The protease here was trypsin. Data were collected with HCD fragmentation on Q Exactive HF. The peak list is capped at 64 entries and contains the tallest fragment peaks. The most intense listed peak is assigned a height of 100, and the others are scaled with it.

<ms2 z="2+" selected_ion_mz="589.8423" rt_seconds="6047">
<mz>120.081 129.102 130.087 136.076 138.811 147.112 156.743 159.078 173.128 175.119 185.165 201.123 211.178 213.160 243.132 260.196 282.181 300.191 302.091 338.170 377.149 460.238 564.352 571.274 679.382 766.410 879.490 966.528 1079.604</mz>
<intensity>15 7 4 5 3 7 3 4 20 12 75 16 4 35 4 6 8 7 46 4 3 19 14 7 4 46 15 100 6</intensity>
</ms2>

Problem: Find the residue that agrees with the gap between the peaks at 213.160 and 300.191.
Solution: Here the gap is 87.031, a match for serine (S) with its residue mass of 87.032.

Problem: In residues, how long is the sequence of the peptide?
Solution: 10 residues long.

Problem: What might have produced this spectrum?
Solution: VLSLSDILYR
Posterior probability: 99%

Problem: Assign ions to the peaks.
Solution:
Y immonium 136.076
LS-CO internal 173.128
y1 175.119
a2 185.165
LS internal 201.123
b2 213.160
b3-H2O 282.181
b3 300.191
y4 564.352
y5 679.382
y6 766.410
y7 879.490
y8 966.528
y9 1079.604

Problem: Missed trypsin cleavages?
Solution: Missed cleavages: none.